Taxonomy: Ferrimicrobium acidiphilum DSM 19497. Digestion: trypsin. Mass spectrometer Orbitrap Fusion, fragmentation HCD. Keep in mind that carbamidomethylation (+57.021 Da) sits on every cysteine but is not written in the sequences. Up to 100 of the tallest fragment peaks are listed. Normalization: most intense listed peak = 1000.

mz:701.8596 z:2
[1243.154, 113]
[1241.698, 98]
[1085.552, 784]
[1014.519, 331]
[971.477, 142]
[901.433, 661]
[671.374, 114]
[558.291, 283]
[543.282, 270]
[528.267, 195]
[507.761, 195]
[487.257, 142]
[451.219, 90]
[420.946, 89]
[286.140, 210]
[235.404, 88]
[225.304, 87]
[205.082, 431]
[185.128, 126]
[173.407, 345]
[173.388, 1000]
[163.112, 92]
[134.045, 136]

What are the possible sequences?
VADLEPFEIAIAD (firm, 99%)

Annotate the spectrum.
134.045 y1
205.082 y2
286.140 b3
528.267 b5
901.433 b8
1014.519 b9
1085.552 b10
185.128 IA internal
487.257 LEPF internal
558.291 PFEIA internal
671.374 PFEIAI internal

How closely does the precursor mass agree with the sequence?
Compared with the calculated m/z (701.8587), the error amounts to +1.3 ppm.

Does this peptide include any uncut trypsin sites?
The peptide contains none.

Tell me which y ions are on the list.
y1 and y2.